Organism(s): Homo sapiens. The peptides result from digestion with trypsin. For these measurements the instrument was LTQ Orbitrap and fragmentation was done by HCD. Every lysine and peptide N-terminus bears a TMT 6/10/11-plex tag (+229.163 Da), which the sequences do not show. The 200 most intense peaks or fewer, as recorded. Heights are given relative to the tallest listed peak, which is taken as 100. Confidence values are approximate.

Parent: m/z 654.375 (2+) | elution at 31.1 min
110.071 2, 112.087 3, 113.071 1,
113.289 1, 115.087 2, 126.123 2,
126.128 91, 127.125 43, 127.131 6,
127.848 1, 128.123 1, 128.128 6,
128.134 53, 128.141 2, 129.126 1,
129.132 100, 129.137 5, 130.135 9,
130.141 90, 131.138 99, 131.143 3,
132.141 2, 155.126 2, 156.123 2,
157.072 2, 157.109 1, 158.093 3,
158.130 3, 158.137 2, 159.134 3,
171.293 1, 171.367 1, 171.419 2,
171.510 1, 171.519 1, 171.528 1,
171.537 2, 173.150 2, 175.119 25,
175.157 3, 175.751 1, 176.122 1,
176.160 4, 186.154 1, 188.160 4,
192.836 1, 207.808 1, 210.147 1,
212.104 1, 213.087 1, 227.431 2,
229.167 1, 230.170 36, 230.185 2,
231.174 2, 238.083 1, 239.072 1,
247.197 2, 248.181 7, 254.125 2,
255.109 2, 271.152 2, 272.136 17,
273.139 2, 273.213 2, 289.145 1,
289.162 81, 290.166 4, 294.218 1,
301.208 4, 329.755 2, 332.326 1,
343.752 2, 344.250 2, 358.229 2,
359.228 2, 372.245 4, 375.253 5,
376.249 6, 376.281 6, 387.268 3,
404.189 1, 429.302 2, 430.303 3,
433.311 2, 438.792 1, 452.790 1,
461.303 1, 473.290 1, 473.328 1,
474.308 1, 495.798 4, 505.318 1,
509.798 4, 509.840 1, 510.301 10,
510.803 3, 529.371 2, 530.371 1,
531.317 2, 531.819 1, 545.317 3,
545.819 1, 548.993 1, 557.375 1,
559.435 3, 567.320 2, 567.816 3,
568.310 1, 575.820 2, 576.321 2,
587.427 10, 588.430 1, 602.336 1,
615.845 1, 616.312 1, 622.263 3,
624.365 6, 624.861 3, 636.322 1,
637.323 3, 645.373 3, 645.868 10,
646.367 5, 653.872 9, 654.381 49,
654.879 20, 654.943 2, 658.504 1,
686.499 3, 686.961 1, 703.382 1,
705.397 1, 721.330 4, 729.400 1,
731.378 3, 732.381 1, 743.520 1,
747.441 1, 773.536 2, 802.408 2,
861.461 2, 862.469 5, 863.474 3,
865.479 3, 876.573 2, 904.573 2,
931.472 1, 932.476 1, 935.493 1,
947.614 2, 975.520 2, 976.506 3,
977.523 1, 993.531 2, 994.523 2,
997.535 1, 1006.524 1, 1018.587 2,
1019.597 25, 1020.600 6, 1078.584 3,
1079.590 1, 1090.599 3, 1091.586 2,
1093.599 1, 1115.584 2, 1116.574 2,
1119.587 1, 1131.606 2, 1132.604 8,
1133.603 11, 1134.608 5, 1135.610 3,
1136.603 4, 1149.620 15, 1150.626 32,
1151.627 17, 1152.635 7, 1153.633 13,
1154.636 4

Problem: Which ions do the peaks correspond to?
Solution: 112.09 immonium R-NH3, 126.12 tag reporter, 126.13 tag reporter, 127.13 tag reporter, 127.13 tag reporter, 128.12 tag reporter, 128.13 tag reporter, 128.13 tag reporter, 128.14 tag reporter, 129.13 tag reporter, 129.13 tag reporter, 129.14 tag reporter, 130.14 tag reporter, 130.14 tag reporter, 131.14 tag reporter, 131.14 tag reporter, 132.14 tag reporter 13C, 157.11 y(1)-H2O, 158.09 y(1)-NH3, 175.12 y(1), 176.12 y(1) 13C, 230.17 tag ion, 231.17 tag ion 13C, 271.15 y(2)-H2O, 272.14 y(2)-NH3, 273.14 y(2)-NH3 13C, 289.16 y(2), 290.17 y(2) 13C, 404.19 y(3), 452.79 b(4)++, 510.30 b(5)++, 510.80 b(5)++ 13C, 559.44 a(1), 567.32 b(6)++, 587.43 b(1), 588.43 b(1) 13C, 622.26 y(5), 645.37 p-H2O++, 645.87 p-NH3++, 646.37 p-NH3++ 13C, 654.38 p++, 654.88 p++ 13C, 658.50 a(2), 686.50 b(2), 721.33 y(6), 773.54 b(3), 876.57 a(4), 904.57 b(4), 1019.60 b(5), 1020.60 b(5) 13C

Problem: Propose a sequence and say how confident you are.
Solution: {"KVSMDNR": "90%"}

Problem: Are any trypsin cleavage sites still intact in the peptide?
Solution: 1 found, after K1.

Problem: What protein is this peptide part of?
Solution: eIF5-mimic protein 2 (BZW1, Q7L1Q6), residues 208 to 214.

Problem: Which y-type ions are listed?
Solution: y1, y2, y3, y5 and y6.